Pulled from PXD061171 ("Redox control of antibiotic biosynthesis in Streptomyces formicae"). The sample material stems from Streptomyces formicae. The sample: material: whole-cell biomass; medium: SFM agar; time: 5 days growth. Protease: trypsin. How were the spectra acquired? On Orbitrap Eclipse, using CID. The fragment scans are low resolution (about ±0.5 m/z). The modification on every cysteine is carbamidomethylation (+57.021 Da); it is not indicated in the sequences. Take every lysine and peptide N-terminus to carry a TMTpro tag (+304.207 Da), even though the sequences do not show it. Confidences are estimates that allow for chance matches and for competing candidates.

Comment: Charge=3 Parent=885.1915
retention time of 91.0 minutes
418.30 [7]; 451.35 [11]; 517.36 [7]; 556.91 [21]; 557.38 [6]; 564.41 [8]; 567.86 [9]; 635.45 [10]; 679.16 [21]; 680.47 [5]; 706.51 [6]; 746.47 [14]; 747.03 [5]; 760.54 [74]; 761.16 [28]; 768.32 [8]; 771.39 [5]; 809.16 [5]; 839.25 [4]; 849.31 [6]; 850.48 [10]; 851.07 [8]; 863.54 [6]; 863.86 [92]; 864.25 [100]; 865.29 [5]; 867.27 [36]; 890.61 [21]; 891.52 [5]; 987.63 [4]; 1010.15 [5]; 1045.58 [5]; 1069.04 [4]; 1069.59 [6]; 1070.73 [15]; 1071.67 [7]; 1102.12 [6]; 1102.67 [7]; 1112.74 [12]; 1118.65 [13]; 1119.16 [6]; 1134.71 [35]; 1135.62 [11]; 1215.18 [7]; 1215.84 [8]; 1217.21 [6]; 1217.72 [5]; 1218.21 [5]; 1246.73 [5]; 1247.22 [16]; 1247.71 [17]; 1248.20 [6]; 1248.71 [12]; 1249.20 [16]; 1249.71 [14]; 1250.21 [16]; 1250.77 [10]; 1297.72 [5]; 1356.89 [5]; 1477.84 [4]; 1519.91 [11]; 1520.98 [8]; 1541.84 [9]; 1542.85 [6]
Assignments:
b1+: 418.30
y1+: 451.35
b2+: 517.36
b4++: 556.91
y2+: 564.41
y8++: 567.86
y3+: 635.45
b6++: 679.16
b3+: 680.47
y4+: 706.51
y14+++: 746.47
b7++: 760.54
y11++: 771.39
b8++: 809.16
y6+: 890.61
y6+ isotope: 891.52
y12++: 987.63
b12++: 1010.15
b13++: 1045.58
y13++: 1069.59
b14++: 1102.12
b4+: 1112.74
y14++: 1118.65
y8+: 1134.71
y8+ isotope: 1135.62
y9+: 1297.72
b6+: 1356.89
b7+: 1519.91
b7+ isotope: 1520.98
y11+: 1541.84
y11+ isotope: 1542.85
Suggested sequence: LVYKPFYPM[Oxidation]PSAALK (99%)
Modified residues: oxidation on M9; Molecular formula: C109[13C]21H204N20[15N]6O29S; Calculated mass: 2652.5535 Da; Precursor mass error: -0.3 ppm; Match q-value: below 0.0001; From protein: Dipeptide-binding ABC transporter, periplasmic substrate-binding component (KY5_5211, A0A291QEU3); Residues: 188-202; Protein's organism: Streptomyces formicae; Order not fixed by the main ion series: P5-F6, P10-S11